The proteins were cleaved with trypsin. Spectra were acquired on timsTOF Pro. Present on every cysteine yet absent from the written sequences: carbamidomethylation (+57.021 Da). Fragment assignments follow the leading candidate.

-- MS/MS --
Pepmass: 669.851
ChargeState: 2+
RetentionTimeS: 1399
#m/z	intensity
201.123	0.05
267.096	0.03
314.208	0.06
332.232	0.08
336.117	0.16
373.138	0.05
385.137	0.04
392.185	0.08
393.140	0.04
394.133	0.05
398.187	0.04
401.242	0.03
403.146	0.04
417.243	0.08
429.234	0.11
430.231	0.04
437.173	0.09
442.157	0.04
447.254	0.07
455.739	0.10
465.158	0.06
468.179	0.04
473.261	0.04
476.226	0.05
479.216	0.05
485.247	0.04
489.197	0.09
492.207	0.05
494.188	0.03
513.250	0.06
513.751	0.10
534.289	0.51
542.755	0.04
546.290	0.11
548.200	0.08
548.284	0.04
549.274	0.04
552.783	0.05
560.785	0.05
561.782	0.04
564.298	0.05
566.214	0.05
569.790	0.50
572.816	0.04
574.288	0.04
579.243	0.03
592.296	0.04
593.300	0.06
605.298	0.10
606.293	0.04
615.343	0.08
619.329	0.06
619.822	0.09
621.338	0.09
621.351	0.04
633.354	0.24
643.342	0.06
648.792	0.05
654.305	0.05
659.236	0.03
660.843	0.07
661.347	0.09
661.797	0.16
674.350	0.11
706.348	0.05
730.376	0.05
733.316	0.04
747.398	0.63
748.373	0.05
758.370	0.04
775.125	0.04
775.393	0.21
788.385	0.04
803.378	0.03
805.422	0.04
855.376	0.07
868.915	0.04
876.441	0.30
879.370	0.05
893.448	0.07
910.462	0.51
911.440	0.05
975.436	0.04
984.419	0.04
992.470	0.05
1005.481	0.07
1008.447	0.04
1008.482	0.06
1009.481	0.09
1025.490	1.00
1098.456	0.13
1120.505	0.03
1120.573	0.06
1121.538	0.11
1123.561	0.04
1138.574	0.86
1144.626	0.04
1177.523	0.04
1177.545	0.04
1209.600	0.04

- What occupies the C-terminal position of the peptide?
  Lysine, written K.

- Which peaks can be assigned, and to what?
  {"332.232": "y3", "447.254": "y4", "534.289": "y5", "633.354": "y6", "747.398": "y7", "910.462": "y8", "455.739": "y8++", "1025.490": "y9", "513.250": "y9++", "1138.574": "y10", "569.790": "y10++", "619.329": "y11++", "201.123": "b2", "314.208": "b3", "429.234": "b4", "592.296": "b5", "706.348": "b6", "430.231": "y4-NH3", "615.343": "y6-H2O", "730.376": "y7-NH3", "893.448": "y8-NH3", "1120.573": "y10-H2O", "1121.538": "y10-NH3", "560.785": "y10-H2O++", "574.288": "b5-H2O", "788.385": "b7-NH3", "401.242": "a4", "660.843": "precursor-H2O++", "392.185": "internal IDY", "393.140": "internal DYN", "492.207": "internal DYNV", "661.347": "precursor-H2O++ isotope"}

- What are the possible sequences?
  TVIDYNVSDGKK, probability 0.99

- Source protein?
  Farnesyl pyrophosphate synthase (EDS130_LOCUS16569, A0A814J8P4, Adineta ricciae), residues 282 to 293; the same sequence is also encoded elsewhere (other genes: 2).

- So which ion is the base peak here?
  The signal at m/z 1025.490 corresponds to y9, namely the last 9 residues (DYNVSDGKK), charge 1+.

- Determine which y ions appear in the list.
  y3, y4, y5, y6, y7, y8, y9, y10 and y11.